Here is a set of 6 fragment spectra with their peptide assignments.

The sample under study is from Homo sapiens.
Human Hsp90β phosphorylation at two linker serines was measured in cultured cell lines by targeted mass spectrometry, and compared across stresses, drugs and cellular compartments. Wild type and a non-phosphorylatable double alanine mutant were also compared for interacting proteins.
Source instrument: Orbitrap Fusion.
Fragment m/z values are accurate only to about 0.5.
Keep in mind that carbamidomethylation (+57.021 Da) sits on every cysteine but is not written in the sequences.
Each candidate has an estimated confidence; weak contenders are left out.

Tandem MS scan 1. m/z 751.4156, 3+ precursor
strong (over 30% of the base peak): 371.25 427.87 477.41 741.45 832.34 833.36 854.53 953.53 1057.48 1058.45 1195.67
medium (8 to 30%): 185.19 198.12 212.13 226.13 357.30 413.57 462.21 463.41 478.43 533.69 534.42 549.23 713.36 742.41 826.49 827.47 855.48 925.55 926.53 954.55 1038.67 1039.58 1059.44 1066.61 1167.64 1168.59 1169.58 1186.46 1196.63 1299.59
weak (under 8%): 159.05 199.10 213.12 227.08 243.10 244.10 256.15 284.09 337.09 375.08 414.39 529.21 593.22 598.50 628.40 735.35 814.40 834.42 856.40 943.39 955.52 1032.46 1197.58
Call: HLR(+10)PGGILVLEPQPWSSYGK(+8)
How sure: firm, 99%
Protein match: 7SK snRNA methylphosphate capping enzyme (MEPCE, Q7L2J0)
Organism: Homo sapiens
Peak assignments:
- y2+, 212.13
- y3+, 375.08
- y4+, 462.21
- y5+, 549.23
- y6+, 735.35
- y7+, 832.34
- y9+, 1057.48
- y9++, 529.21
- y10+, 1186.46
- y11+, 1299.59
- b6+, 628.40
- b7+, 741.45
- b7++, 371.25
- b8+, 854.53
- b8++, 427.87
- b9+, 953.53
- b9++, 477.41
- b10+, 1066.61
- b10++, 533.69
- b11+, 1195.67
- b11++, 598.50
- y7-H2O+, 814.40
- y8-NH3+, 943.39
- a7+, 713.36
- a8+, 826.49
- a9+, 925.55
- Imm-W, 159.05
- b7+ iso1, 742.41
- y7+ iso1, 833.36
- b8+ iso1, 855.48
- b9+ iso1, 954.55
- y9+ iso1, 1058.45
- b11+ iso1, 1196.63

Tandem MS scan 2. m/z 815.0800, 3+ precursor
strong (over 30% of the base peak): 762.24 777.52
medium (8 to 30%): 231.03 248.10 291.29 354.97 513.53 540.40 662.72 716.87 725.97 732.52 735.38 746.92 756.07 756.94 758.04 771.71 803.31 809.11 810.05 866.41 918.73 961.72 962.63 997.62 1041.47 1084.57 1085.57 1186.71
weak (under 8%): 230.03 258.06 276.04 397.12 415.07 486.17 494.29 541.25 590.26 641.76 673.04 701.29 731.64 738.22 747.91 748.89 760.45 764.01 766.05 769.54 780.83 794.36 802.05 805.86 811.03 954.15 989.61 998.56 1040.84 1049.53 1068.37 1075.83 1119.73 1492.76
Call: QFSSASSQQGQEEK(+8)EEDLK(+8)K(+8)K(+8)
How sure: firm, 99%
Protein match: Translation initiation factor eIF2B subunit gamma (EIF2B3, Q9NR50)
Organism: Homo sapiens
Peak assignments:
- y2+, 291.29
- y4+, 540.40
- y8+, 1049.53
- y12+, 1492.76
- y12++, 746.92
- y15++, 918.73
- y17++, 997.62
- y18++, 1041.47
- y19++, 1084.57
- b2+, 276.04
- b14++, 766.05
- y13-H2O++, 802.05
- b2-H2O+, 258.06
- b6-H2O+, 590.26
- b14-H2O++, 756.94
- a2+, 248.10
- p-H2O+++, 809.11

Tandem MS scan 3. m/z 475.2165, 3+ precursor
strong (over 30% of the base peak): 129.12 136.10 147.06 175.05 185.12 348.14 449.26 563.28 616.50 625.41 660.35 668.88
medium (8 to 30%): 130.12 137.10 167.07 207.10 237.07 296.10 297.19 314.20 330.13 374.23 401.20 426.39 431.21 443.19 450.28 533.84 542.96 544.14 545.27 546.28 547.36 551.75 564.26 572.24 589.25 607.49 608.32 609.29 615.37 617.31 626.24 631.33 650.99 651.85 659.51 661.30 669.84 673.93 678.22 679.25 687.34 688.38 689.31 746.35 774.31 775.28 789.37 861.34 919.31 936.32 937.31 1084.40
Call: SSFR(+10)EEDNTYR(+10)
How sure: firm, 99%
Protein match: AP-1 complex subunit gamma-1 (AP1G1, O43747)
Organism: Homo sapiens
Peak assignments:
- y1+, 185.12
- y2+, 348.14
- y3+, 449.26
- y4+, 563.28
- y5+, 678.22
- y7+, 936.32
- y8++, 551.75
- y9++, 625.41
- y10++, 668.88
- b2+, 175.05
- b6+, 746.35
- b7+, 861.34
- y1-H2O+, 167.07
- y2-H2O+, 330.13
- y6-H2O+, 789.37
- y7-NH3+, 919.31
- a2+, 147.06
- b7++ or y3-H2O+, 431.21
- Imm-Y, 136.10
- y3+ iso1, 450.28
- y4+ iso1, 564.26
- y5+ iso1, 679.25
- y7+ iso1, 937.31

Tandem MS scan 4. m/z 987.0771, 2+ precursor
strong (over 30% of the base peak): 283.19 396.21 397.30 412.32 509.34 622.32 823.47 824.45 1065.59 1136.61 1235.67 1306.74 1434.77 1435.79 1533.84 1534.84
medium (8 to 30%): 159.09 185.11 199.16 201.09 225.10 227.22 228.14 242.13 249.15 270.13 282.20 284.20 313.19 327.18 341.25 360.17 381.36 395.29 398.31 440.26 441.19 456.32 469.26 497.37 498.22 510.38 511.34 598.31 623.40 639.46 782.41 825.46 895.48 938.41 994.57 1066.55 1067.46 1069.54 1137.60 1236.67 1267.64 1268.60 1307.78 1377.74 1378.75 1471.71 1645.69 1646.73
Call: GLLGVVGAAVAAVLSFSLYR(+10)
How sure: firm, 99%
Protein match: Mitochondrial Rho GTPase 2 (RHOT2, Q8IXI1)
Organism: Homo sapiens
Peak assignments:
- y1+, 185.11
- y6+, 782.41
- y7+, 895.48
- y8+, 994.57
- y9+, 1065.59
- y10+, 1136.61
- y11+, 1235.67
- y12+, 1306.74
- y13+, 1377.74
- y14+, 1434.77
- y15+, 1533.84
- b3+, 284.20
- b4+, 341.25
- b5+, 440.26
- a4+, 313.19
- a5+, 412.32
- a8+, 639.46
- y9+ iso1, 1066.55
- y10+ iso1, 1137.60
- y11+ iso1, 1236.67
- y12+ iso1, 1307.78
- y13+ iso1, 1378.75
- y14+ iso1, 1435.79
- y15+ iso1, 1534.84

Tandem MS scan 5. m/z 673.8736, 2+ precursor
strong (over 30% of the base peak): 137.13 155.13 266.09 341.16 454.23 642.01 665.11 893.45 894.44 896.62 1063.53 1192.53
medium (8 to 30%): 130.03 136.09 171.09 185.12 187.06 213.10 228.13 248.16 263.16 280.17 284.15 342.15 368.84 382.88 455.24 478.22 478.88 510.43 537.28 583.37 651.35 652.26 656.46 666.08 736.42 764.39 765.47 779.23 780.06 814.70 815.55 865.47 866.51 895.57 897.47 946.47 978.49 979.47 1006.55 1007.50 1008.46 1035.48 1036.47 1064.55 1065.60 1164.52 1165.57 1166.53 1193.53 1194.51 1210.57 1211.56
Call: LR(+10)QENIELGEK(+8)
How sure: firm, 99%
Protein match: Gamma-taxilin (TXLNG, Q9NUQ3)
Organism: Homo sapiens
Peak assignments:
- y1+, 155.13
- y2+, 284.15
- y3+, 341.16
- y4+, 454.23
- y5+, 583.37
- b2+, 280.17
- b4+, 537.28
- b5+, 651.35
- b6+, 764.39
- b6++, 382.88
- b7+, 893.45
- b8+, 1006.55
- b9+, 1063.53
- b10+, 1192.53
- y1-H2O+, 137.13
- y2-H2O+, 266.09
- b2-NH3+, 263.16
- a6+, 736.42
- a7+, 865.47
- a8+, 978.49
- p-H2O++, 665.11
- y4+ iso1, 455.24
- b5+ iso1, 652.26
- b6+ iso1, 765.47
- b7+ iso1, 894.44
- b8+ iso1, 1007.50
- b9+ iso1, 1064.55
- b10+ iso1, 1193.53

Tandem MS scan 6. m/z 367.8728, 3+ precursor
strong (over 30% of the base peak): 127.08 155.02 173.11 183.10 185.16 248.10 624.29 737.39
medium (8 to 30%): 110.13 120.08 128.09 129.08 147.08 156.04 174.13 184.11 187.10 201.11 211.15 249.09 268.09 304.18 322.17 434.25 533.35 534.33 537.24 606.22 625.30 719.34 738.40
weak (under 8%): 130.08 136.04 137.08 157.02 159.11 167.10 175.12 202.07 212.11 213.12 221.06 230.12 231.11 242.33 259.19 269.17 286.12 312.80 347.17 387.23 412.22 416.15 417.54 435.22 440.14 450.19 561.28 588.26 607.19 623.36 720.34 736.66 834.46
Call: GPLPLSSQHR(+10)
How sure: firm, 99%
Protein match: Matrin-3 (MATR3, P43243)
Organism: Homo sapiens
Peak assignments:
- y1+, 185.16
- y2+, 322.17
- y3+, 450.19
- y4+, 537.24
- y5+, 624.29
- y5++, 312.80
- y6+, 737.39
- y7+, 834.46
- b2+, 155.02
- b3+, 268.09
- b4++, 183.10
- y1-H2O+, 167.10
- y6-H2O+, 719.34
- b4-H2O+, 347.17
- a2+, 127.08
- Imm-H, 110.13
- y5+ iso1, 625.30
- y6+ iso1, 738.40